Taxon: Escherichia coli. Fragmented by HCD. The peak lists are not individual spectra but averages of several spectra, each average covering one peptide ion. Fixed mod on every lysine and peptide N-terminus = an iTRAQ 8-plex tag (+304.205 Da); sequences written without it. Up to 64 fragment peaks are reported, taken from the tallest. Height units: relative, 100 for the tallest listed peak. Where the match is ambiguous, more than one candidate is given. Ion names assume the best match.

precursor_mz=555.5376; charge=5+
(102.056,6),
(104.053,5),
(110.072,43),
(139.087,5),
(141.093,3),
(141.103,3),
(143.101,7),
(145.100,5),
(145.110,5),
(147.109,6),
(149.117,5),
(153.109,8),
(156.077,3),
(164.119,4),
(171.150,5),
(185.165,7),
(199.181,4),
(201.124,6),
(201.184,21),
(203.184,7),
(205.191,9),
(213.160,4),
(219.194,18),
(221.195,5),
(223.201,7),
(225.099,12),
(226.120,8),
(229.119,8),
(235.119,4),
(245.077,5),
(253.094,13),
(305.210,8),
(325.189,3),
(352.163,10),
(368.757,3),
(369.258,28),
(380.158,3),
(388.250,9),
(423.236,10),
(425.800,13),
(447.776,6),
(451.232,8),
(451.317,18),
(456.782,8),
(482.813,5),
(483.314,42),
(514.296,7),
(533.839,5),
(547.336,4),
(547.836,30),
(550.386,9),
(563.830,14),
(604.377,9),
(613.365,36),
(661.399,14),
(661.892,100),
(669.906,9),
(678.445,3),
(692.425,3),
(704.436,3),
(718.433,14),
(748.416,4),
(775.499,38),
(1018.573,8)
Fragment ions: 451.317 = y1+ +K, 550.386 = y2+ +V, 678.445 = y3+ +Q, 775.499 = y4+ +P, 388.250 = y4++, 456.782 = y5++ +H, 514.296 = y6++ +D, 563.830 = y7++ +V, 613.365 = y8++ +V, 669.906 = y9++ +I, 369.258 = b1++ +K, 425.800 = b2++ +L, 483.314 = b3++ +D, 547.836 = b4++ +E, 604.377 = b5++ +L, 661.892 = b6++ +D, 718.433 = b7++ +L, 185.165 = internal IV-CO, 201.124 = internal LD-CO, 213.160 = internal IV, 225.099 = internal DH-CO, 226.120 = internal PQ, 229.119 = internal LD, 235.119 = internal HP, 245.077 = internal DE, 253.094 = internal DH, 325.189 = internal PQV, 352.163 = internal VDH, 451.232 = internal VVDH, 102.056 = immonium E, 110.072 = immonium H, 305.210 = whole tag
Possible sequences:
  KLDELDLIVVDHPQVK (0.99)
Intensity explained: 72%
Protein: Putative glucose-6-phosphate 1-epimerase (yeaD, P39173)
Species: Escherichia coli